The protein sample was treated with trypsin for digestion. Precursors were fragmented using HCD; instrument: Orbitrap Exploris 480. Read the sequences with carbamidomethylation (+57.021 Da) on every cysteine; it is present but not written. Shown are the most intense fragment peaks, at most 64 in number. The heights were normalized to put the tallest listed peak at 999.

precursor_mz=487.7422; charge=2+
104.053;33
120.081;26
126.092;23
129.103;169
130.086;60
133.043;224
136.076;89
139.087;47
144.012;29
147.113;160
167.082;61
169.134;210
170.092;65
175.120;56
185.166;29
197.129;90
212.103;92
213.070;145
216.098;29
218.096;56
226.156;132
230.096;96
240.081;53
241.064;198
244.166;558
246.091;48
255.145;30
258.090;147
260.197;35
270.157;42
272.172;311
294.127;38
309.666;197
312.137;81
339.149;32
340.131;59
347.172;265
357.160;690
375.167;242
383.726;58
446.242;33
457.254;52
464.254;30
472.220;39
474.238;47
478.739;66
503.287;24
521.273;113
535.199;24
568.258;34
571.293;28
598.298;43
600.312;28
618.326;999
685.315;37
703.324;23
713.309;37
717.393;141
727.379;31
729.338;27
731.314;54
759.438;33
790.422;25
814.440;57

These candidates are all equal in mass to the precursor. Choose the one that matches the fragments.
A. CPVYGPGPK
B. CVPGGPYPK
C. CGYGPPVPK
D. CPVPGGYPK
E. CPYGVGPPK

CPVPGGYPK, candidate D.

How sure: 0.99
Peak annotations: 129.103: y1-H2O, 130.086: y1-NH3, 133.043: a1, 136.076: imm Y, 147.113: y1, 169.134: PV-CO internal, 197.129: PV internal, 212.103: PGG internal, 226.156: y2-H2O, 230.096: a2, 240.081: b2-H2O, 244.166: y2, 258.090: b2, 309.666: y6++, 339.149: b3-H2O, 357.160: b3, 375.167: PGGY internal, 446.242: y4-H2O, 464.254: y4, 472.220: PGGYP internal, 478.739: precursor-H2O++, 521.273: y5, 568.258: b6, 618.326: y6, 703.324: a7, 713.309: b7-H2O, 717.393: y7, 731.314: b7, 814.440: y8